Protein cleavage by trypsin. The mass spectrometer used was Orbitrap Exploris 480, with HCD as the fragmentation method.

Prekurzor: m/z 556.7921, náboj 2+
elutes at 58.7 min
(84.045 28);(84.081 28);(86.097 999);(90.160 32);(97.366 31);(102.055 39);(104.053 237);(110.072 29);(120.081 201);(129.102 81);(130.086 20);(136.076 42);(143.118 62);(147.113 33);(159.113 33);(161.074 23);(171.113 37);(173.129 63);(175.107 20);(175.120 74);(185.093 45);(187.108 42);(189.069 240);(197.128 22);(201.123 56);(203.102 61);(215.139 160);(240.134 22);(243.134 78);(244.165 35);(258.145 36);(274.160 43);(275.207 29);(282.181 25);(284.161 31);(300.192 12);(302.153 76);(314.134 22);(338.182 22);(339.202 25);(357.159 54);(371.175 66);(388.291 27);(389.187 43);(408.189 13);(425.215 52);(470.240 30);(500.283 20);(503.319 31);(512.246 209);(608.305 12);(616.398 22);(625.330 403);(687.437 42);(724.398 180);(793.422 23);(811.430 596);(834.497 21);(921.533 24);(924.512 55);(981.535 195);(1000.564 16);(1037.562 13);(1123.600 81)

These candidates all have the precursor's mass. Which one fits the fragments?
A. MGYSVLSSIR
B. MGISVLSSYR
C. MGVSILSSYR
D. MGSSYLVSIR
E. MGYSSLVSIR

MGISVLSSYR (B). The number of matched b and y ions is 4 for A, 12 for B, 8 for C, 4 for D and 4 for E.

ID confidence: confident
Fragment matches:
86.10 → Imm-L/I
104.05 → Imm-M
136.08 → Imm-Y
143.12 → GI-CO internal
159.11 → SV-CO internal
161.07 → a2
171.11 → GI internal
173.13 → IS-CO internal
175.12 → y1
187.11 → SV internal
189.07 → b2
201.12 → IS internal
240.13 → GIS-H2O internal
258.15 → GIS internal
274.16 → a3
282.18 → ISV-H2O internal
300.19 → ISV internal
302.15 → b3
338.18 → y2
371.18 → b4-H2O
389.19 → b4
408.19 → y3-NH3
425.22 → y3
470.24 → b5-H2O
512.25 → y4
608.31 → y5-NH3
625.33 → y5
724.40 → y6
793.42 → y7-H2O
811.43 → y7
924.51 → y8
981.54 → y9